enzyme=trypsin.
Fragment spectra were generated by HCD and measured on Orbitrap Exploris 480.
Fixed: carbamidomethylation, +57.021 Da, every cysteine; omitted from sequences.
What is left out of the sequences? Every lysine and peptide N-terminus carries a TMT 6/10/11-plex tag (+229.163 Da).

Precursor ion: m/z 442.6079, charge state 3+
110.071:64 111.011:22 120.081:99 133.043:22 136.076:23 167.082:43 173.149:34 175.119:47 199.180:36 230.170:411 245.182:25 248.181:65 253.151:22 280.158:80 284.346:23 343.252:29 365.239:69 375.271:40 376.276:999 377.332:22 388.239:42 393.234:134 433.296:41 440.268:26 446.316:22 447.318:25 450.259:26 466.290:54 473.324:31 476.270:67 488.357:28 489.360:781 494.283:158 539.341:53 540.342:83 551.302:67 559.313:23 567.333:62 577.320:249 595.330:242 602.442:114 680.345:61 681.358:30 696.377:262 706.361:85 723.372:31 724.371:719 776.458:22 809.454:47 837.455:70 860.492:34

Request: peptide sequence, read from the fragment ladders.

In neutral form, the 3+ precursor at m/z 442.6079 has a mass of 1324.802 Da.

The y ions, taken from the C-terminus, build up from water plus a proton (19.018):
y1 376.276: +357.258 = K(+229.16)
y2 489.360: +113.084 = L/I
y3 602.442: +113.082 = L/I
From the last y ion to the intact peptide (MH+): 723.37 = a gap, left open

Start at 1.007 (a proton) and follow the b series from the N-terminus:
b1 393.234: +392.227 = Y with the terminal +229.16
b2 494.283: +101.049 = T
b3 595.330: +101.047 = T
b4 724.371: +129.041 = E
b5 837.455: +113.084 = L/I
MH+ minus water minus the last b ion: 470.34 = possibly K(+229.16) + L/I (order not shown)

YTTEIIK is the matched peptide, and its calculated mass is 1324.801 Da. The ladders do not distinguish L from I.

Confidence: very high, 99%
Fragment assignments: y1 at 376.276, y2 at 489.360, y2²⁺ at 245.182, y3 at 602.442, b1 at 393.234, b2 at 494.283, b3 at 595.330, b4 at 724.371, b5 at 837.455, b2-H2O at 476.270, b3-H2O at 577.320, b4-H2O at 706.361, a1 at 365.239, a2 at 466.290, a3 at 567.333, a4 at 696.377, imm. Y at 136.076, tag ion at 230.170